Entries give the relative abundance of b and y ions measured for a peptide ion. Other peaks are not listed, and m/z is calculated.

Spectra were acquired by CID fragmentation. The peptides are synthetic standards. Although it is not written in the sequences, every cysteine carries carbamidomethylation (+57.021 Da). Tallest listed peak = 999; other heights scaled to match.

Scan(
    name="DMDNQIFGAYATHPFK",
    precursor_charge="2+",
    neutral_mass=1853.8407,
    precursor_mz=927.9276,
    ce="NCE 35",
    peaks=[(294.181, 10, "y2"), (362.102, 10, "b3"), (391.234, 170, "y3"), (476.145, 40, "b4"), (528.293, 60, "y4"), (569.788, 30, "y10^2+"), (604.203, 130, "b5"), (629.341, 100, "y5"), (690.359, 30, "y12^2+"), (700.378, 310, "y6"), (717.287, 140, "b6"), (732.814, 20, "b13^2+"), (747.380, 210, "y13^2+"), (781.341, 30, "b14^2+"), (804.894, 90, "y14^2+"), (854.875, 20, "b15^2+"), (863.441, 380, "y7"), (864.356, 200, "b7"), (870.414, 200, "y15^2+"), (934.478, 40, "y8"), (991.500, 559, "y9"), (992.414, 280, "b9"), (1138.568, 999, "y10"), (1155.478, 60, "b10"), (1226.515, 40, "b11"), (1251.652, 310, "y11"), (1327.562, 30, "b12"), (1379.711, 40, "y12"), (1464.621, 180, "b13"), (1561.674, 10, "b14"), (1708.742, 30, "b15")]
)

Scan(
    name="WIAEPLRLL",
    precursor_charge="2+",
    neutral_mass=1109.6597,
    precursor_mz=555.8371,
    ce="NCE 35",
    peaks=[(245.186, 20, "y2"), (300.171, 250, "b2"), (371.208, 80, "b3"), (401.287, 30, "y3"), (433.748, 30, "b7^2+"), (490.290, 260, "b8^2+"), (500.250, 230, "b4"), (514.371, 20, "y4"), (611.424, 490, "y5"), (710.387, 20, "b6"), (740.466, 170, "y6"), (811.504, 999, "y7"), (866.488, 40, "b7"), (924.588, 30, "y8"), (979.572, 30, "b8")]
)

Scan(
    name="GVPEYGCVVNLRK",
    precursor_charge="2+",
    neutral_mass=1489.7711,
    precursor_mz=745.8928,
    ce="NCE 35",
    peaks=[(530.341, 20, "y4"), (546.256, 10, "b5"), (554.800, 60, "y9^2+"), (603.277, 30, "b6"), (619.322, 20, "y10^2+"), (629.409, 20, "y5"), (667.848, 999, "y11^2+"), (728.478, 60, "y6"), (888.508, 20, "y7"), (945.530, 50, "y8"), (1108.593, 30, "y9"), (1334.688, 20, "y11")]
)

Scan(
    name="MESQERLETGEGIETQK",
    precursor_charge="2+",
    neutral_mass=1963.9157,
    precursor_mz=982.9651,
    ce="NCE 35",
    peaks=[(376.219, 140, "y3"), (476.181, 20, "b4"), (505.262, 120, "y4"), (552.753, 30, "b9^2+"), (605.224, 20, "b5"), (618.346, 20, "y5"), (645.785, 10, "b11^2+"), (674.296, 60, "b12^2+"), (675.367, 350, "y6"), (680.857, 70, "y12^2+"), (730.838, 40, "b13^2+"), (745.378, 40, "y13^2+"), (761.325, 160, "b6"), (795.359, 40, "b14^2+"), (804.410, 60, "y7"), (809.408, 50, "y14^2+"), (845.883, 110, "b15^2+"), (852.924, 999, "y15^2+"), (861.431, 230, "y8"), (874.409, 150, "b7"), (909.912, 60, "b16^2+"), (917.445, 60, "y16^2+"), (962.479, 460, "y9"), (1003.451, 569, "b8"), (1091.521, 100, "y10"), (1104.499, 270, "b9"), (1161.521, 110, "b10"), (1204.606, 110, "y11"), (1290.563, 769, "b11"), (1347.584, 180, "b12"), (1360.707, 120, "y12"), (1460.669, 509, "b13"), (1489.749, 30, "y13"), (1589.711, 519, "b14"), (1690.759, 190, "b15"), (1704.840, 10, "y15"), (1818.817, 140, "b16")]
)

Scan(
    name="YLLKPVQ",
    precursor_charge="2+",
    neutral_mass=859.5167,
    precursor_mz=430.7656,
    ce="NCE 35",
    peaks=[(147.076, 40, "y1"), (277.155, 430, "b2"), (343.198, 50, "y3"), (357.731, 10, "b6^2+"), (390.239, 60, "b3"), (471.293, 120, "y4"), (518.334, 10, "b4"), (584.377, 999, "y5"), (697.461, 40, "y6"), (714.455, 120, "b6")]
)

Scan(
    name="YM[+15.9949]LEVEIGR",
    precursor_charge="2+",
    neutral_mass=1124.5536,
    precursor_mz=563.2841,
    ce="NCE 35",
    peaks=[(232.140, 80, "y2"), (311.106, 300, "b2"), (345.224, 90, "y3"), (424.190, 130, "b3"), (474.267, 200, "y4"), (481.752, 60, "y8^2+"), (553.233, 120, "b4"), (573.336, 230, "y5"), (652.301, 80, "b5"), (702.378, 300, "y6"), (781.344, 50, "b6"), (815.462, 999, "y7"), (894.428, 60, "b7"), (962.498, 20, "y8")]
)

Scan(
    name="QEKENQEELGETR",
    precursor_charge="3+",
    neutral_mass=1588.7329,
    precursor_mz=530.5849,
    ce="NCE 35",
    peaks=[(175.119, 20, "y1"), (258.108, 30, "b2"), (276.167, 350, "y2"), (288.161, 60, "y5^2+"), (352.682, 50, "y6^2+"), (379.177, 30, "b6^2+"), (386.203, 10, "b3"), (405.209, 90, "y3"), (417.204, 80, "y7^2+"), (443.699, 140, "b7^2+"), (462.231, 999, "y4"), (481.233, 40, "y8^2+"), (508.220, 280, "b8^2+"), (515.246, 30, "b4"), (538.254, 50, "y9^2+"), (564.762, 180, "b9^2+"), (575.315, 529, "y5"), (593.273, 50, "b10^2+"), (629.289, 30, "b5"), (657.794, 100, "b11^2+"), (666.823, 90, "y11^2+"), (704.357, 360, "y6"), (708.318, 20, "b12^2+"), (731.344, 20, "y12^2+"), (757.348, 20, "b6"), (833.400, 120, "y7"), (886.390, 20, "b7"), (1015.433, 10, "b8")]
)